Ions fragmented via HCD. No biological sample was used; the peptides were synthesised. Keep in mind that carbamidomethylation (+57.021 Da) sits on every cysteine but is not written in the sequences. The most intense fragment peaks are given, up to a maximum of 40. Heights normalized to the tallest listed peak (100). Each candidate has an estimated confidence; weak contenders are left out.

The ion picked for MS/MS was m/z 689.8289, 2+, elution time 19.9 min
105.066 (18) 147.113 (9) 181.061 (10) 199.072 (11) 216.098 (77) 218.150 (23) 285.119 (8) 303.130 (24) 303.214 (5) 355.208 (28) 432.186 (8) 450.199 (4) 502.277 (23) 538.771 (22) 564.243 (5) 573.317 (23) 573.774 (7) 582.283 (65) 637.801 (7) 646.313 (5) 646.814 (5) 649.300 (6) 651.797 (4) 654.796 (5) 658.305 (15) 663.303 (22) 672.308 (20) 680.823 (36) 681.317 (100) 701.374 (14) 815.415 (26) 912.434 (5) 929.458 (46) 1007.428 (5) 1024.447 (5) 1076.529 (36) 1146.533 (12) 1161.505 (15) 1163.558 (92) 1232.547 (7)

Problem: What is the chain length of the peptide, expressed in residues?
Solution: 12 residues.

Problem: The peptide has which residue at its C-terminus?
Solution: It is lysine (K).

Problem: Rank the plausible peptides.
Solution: {"SQSFNNQAFHAK": "confident"}

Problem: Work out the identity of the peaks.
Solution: y1+ = 147.11, b2-NH3+ = 199.07, b2+ = 216.10, y2+ = 218.15, b3-H2O+ = 285.12, b3+ = 303.13, y3+ = 355.21, b4-H2O+ = 432.19, b4+ = 450.20, y4+ = 502.28, y9++ = 538.77, b5+ = 564.24, y5+ = 573.32, y10-NH3++ = 573.77, y10++ = 582.28, y11-NH3++ = 637.80, y11++ = 646.31, y11++ isotope = 646.81, parent-H2O++ = 680.82, parent-NH3++ = 681.32, y6+ = 701.37, y7+ = 815.42, y8-NH3+ = 912.43, y8+ = 929.46, b9-NH3+ = 1007.43, b9+ = 1024.45, y9+ = 1076.53, y10-NH3+ = 1146.53, b10+ = 1161.51, y10+ = 1163.56, b11+ = 1232.55